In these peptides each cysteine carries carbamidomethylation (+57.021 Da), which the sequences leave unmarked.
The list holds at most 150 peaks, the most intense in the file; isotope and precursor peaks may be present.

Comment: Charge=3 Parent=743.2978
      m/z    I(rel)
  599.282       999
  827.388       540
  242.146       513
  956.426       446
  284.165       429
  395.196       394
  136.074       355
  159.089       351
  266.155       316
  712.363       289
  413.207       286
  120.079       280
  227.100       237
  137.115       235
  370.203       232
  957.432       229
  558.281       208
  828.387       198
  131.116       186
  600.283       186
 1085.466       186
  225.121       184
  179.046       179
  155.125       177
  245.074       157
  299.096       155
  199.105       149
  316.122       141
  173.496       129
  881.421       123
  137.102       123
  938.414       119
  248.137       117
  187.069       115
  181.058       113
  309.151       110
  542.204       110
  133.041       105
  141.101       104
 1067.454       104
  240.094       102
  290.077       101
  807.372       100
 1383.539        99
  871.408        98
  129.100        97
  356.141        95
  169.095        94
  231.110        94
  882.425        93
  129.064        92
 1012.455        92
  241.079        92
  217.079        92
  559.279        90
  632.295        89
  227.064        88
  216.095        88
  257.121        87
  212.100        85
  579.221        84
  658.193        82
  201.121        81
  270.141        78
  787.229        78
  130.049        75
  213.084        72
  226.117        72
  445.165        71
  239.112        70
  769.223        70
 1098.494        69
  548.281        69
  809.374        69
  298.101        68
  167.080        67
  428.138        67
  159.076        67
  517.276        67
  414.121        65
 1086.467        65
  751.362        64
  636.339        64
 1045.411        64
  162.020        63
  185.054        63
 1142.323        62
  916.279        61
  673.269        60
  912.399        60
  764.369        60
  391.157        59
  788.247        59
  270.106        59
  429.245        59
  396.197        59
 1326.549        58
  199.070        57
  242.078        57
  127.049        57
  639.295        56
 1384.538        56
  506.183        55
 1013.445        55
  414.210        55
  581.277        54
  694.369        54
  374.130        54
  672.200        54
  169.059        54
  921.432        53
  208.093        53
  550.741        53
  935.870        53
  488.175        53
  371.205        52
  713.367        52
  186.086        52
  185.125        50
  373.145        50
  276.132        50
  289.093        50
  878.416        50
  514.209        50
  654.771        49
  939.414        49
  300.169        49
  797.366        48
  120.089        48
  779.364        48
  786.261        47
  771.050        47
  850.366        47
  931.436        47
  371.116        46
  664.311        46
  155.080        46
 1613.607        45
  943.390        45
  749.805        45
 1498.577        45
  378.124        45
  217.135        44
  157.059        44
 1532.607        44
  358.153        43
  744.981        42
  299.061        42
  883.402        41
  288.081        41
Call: IQQFDDGGS[Phospho]DEEDIWEEK[Label:13C(6)15N(2)]
Confidence in the match: confident, 99%
Modifications: phosphorylation on S9 and a heavy SILAC label on K18; Explained intensity: 52%; Source protein: Serine/threonine-protein phosphatase 6 regulatory subunit 3 (PPP6R3, Q5H9R7); Residues whose order the peaks leave open: I1-Q2, D6-D10
Ion assignments: 120.079 -> imm. F; 137.115 -> y(1)-H2O+; 155.125 -> y(1)+; 159.089 -> imm. W; 217.079 -> internal-DE-CO; 225.121 -> b(2)-NH3+; 227.064 -> internal-DE-H2O; 242.146 -> b(2)+; 245.074 -> internal-DE; 248.137 -> internal-QF-CO; 257.121 -> internal-QQ; 266.155 -> y(2)-H2O+; 276.132 -> internal-QF; 284.165 -> y(2)+; 288.081 -> internal-DDG; 300.169 -> internal-IW; 316.122 -> internal-WE; 358.153 -> internal-EDI; 370.203 -> b(3)+; 371.205 -> b(3)+ iso1; 378.124 -> internal-FDD; 391.157 -> internal-QFD; 395.196 -> y(3)-H2O+; 396.197 -> y(3)-H2O+ iso1; 413.207 -> y(3)+; 414.210 -> y(3)+ iso1; 445.165 -> internal-WEE; 506.183 -> internal-QFDD; 517.276 -> b(4)+; 581.277 -> y(4)-H2O+; 599.282 -> y(4)+; 600.283 -> y(4)+ iso1; 632.295 -> b(5)+; 712.363 -> y(5)+; 713.367 -> y(5)+ iso1; 749.805 -> y(13)-H3PO4++; 809.374 -> y(6)-H2O+; 827.388 -> y(6)+; 828.387 -> y(6)+ iso1; 938.414 -> y(7)-H2O+; 939.414 -> y(7)-H2O+ iso1; 956.426 -> y(7)+; 957.432 -> y(7)+ iso1; 1045.411 -> b(10)-H3PO4+; 1067.454 -> y(8)-H2O+; 1085.466 -> y(8)+; 1086.467 -> y(8)+ iso1; 1326.549 -> y(11)-H3PO4+; 1498.577 -> y(13)-H3PO4+; 1613.607 -> y(14)-H3PO4+

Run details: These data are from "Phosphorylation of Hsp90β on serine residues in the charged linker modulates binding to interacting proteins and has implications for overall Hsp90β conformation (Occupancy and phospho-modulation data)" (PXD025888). The sample was obtained from Homo sapiens. Data acquired on Orbitrap Fusion.